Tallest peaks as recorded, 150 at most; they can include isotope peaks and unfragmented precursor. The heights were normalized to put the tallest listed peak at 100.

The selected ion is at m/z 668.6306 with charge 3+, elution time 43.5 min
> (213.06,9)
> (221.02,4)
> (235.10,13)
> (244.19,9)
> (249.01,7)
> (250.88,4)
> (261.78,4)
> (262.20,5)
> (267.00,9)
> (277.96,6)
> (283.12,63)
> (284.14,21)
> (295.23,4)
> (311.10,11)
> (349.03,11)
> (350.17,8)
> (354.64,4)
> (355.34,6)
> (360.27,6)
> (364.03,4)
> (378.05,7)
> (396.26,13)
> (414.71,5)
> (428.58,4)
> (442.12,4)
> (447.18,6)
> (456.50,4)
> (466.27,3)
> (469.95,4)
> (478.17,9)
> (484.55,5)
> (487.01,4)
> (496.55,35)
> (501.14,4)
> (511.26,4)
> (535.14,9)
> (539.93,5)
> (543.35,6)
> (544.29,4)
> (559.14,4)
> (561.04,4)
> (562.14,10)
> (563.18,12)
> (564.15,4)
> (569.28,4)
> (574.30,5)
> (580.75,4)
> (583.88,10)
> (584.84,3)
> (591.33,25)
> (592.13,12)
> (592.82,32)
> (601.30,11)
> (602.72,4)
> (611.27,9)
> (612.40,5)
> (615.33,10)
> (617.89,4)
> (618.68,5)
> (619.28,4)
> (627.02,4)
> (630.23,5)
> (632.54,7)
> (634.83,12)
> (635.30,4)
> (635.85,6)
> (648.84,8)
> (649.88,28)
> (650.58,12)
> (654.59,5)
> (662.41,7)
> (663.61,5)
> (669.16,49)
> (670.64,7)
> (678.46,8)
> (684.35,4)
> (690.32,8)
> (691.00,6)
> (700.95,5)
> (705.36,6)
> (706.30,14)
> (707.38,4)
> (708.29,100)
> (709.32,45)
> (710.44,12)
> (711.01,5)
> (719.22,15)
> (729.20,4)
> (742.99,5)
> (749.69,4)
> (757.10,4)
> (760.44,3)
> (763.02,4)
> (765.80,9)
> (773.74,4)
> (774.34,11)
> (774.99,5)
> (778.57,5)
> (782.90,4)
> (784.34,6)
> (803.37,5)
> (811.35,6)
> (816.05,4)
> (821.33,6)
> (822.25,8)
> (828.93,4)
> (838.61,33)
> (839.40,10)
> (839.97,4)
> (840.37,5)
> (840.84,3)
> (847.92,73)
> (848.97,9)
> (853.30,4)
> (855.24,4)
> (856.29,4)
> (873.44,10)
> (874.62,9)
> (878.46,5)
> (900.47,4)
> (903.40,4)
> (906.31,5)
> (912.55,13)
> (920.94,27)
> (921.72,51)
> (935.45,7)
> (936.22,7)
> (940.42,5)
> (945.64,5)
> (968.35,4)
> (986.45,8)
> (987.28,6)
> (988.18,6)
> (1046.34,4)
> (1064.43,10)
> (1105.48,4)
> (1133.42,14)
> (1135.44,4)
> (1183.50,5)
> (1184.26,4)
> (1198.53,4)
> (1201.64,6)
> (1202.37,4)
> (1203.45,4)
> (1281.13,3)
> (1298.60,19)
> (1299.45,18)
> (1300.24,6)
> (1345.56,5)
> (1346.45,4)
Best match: YFEEHPHENIPDFSDK, probability 0.99
Molecular formula: C91H122N22O30
Monoisotopic mass: 2002.8697 Da
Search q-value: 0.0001
Matched peaks:
y6: 708.29
a2: 283.12
y6 isotope: 709.32
y4: 496.55
y14-H2O(2+): 838.61
y11(2+): 649.88
y11: 1298.60
y11 isotope: 1299.45
b5: 706.30
b2: 311.10
y10(2+): 601.30
y3: 349.03
y9: 1064.43
y4-H2O: 478.17
y2-H2O: 244.19
y5: 611.27
b8(2+): 535.14
y8: 935.45
y7: 821.33
y10: 1201.64
b7: 940.42
y5 isotope: 612.40
y2: 262.20
b5 isotope: 707.38
b4: 569.28

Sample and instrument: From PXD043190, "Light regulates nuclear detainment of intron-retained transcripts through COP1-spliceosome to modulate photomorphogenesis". The sample was prepared from Arabidopsis thaliana. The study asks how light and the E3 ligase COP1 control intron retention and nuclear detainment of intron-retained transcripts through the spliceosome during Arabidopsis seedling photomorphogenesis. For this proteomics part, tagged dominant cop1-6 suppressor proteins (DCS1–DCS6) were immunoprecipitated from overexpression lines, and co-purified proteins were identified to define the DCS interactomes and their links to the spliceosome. The sample: genotype: DCS5 overexpression (YFP tag); treatment: immunoprecipitation bait DCS5 (YFP tag). The proteins underwent trypsin digestion. These are HCD spectra acquired on Orbitrap Fusion. Fragment m/z values are accurate only to about 0.5.